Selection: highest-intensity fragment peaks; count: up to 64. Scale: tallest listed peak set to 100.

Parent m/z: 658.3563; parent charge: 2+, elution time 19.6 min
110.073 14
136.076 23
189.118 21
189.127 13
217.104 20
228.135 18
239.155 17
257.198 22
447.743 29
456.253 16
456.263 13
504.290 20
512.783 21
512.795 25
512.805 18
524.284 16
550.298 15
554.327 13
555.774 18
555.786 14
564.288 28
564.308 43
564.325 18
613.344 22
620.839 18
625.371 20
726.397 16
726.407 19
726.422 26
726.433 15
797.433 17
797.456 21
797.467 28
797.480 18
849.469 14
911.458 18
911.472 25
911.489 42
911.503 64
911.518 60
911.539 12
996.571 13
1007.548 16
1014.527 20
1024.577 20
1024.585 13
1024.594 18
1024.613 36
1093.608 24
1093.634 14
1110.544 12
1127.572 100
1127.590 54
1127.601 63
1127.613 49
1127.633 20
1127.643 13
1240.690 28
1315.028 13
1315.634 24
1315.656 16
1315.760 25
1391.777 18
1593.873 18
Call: TPGSKAALANLCIG
How sure: 0.90
Modifications: none; Molecular formula: C56H98N16O18S; Calculated monoisotopic mass: 1314.6966 Da; Mass error: +1.1 ppm; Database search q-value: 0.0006; Organism: Homo sapiens; Observed mass: 1314.698 Da; Order taken from the database: T1-L8
Explained peaks:
189.127  y2
726.407  b8
797.456  b9
911.489  b10
456.253  b10^2
1024.577  b11
512.795  b11^2
1127.590  b12
564.288  b12^2
1240.690  b13
620.839  b13^2
550.298  y12-18^2
524.284  b6-18
447.743  b10-17^2
1007.548  b11-17
1110.544  b12-17
555.786  b12-17^2
228.135  a3

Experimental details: Biological source: Homo sapiens. No enzymatic digestion preceded the measurement of these peptides. Recorded on TripleTOF 5600.